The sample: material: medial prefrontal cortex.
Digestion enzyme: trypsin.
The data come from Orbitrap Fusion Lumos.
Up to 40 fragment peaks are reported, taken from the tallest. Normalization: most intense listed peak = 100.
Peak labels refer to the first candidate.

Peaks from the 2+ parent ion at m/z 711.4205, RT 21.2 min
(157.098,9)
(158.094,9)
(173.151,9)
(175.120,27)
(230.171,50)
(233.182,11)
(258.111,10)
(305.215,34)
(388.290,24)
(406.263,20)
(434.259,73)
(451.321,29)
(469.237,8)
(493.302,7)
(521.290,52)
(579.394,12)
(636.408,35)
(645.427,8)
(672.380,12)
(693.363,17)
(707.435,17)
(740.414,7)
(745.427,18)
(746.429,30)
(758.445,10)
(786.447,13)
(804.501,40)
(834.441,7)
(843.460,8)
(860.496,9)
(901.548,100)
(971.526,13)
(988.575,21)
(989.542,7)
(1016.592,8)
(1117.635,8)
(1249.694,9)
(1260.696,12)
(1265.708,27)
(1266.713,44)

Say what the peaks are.
451.321: y1 +K[TMTpro]
579.394: y2 +Q
636.408: y3 +G
707.435: y4 +A
804.501: y5 +P
901.548: y6 +P
988.575: y7 +S
434.259: b1 +[TMTpro]-E
521.290: b2 +S
786.447: b5 +PPA
843.460: b6 +G
971.526: b7 +Q
406.263: a1
493.302: a2
758.445: a5
305.215: whole tag

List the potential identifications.
[TMTpro]-ESPPAGQK[TMTpro] - 0.99

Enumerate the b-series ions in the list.
b1, b2, b5, b6 and b7.

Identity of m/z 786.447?
At m/z 786.447: b5, corresponding to the first 5 residues (ESPPA), charge 1+.

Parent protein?
Rap1 GTPase-activating protein 1 (Rap1gap, A2ALS5), residues 514 to 521.

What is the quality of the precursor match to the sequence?
The mass error is +6.6 ppm, as the calculated m/z is 711.4158.